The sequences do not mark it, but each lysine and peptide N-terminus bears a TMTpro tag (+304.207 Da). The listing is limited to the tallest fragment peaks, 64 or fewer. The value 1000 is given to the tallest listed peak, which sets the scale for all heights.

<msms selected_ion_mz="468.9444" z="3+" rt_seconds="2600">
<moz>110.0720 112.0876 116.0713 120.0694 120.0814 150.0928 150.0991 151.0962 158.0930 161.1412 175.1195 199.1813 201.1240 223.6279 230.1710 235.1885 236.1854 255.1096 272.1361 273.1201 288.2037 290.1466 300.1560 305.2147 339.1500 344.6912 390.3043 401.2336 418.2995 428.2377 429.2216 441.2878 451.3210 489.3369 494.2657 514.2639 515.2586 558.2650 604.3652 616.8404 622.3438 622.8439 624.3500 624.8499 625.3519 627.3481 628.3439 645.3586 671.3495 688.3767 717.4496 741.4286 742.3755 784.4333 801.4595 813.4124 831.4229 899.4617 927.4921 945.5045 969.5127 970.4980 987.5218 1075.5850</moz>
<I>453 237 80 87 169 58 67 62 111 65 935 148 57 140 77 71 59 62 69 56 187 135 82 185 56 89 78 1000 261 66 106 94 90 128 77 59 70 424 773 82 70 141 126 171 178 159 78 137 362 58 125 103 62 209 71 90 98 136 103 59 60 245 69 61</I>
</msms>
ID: LADLIERDR, confident
PTMs: only the fixed ones
Chemical formula: C54[13C]7H106N16[15N]2O19
Calculated mass: 1403.8057 Da
Mass error: +4.0 ppm
Share of listed intensity explained: 63%
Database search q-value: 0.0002
From protein: Aldehyde dehydrogenase, mitochondrial (Aldh2, P47738)
Protein positions: 110-118
Observed mass: 1403.811 Da
Stretches of unproven order: I5-E6
Peak labels: 112.0876: immonium R-NH3 | 158.0930: y1-NH3 | 175.1195: y1 | 223.6279: y3 2+ | 272.1361: y2-H2O | 273.1201: y2-NH3 | 290.1466: y2 | 300.1560: internal-ADL | 305.2147: intact tag | 344.6912: y5 2+ | 390.3043: a1 | 401.2336: y6 2+ | 418.2995: b1 | 428.2377: y3-H2O | 429.2216: y3-NH3 | 489.3369: b2 | 494.2657: y8 2+ | 514.2639: internal-IERD | 558.2650: y4-NH3 | 604.3652: b3 | 671.3495: y5-NH3 | 688.3767: y5 | 717.4496: b4 | 784.4333: y6-NH3 | 801.4595: y6 | 899.4617: y7-NH3 | 969.5127: y8-H2O | 970.4980: y8-NH3 | 987.5218: y8

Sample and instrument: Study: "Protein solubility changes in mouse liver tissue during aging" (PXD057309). Sample organism: Mus musculus. Sample conditions: run type: fraction series; material: liver; fraction: 40. Digestion of the proteins employed trypsin. Mass spectrometer: Orbitrap Exploris 480. Fragmentation method: HCD.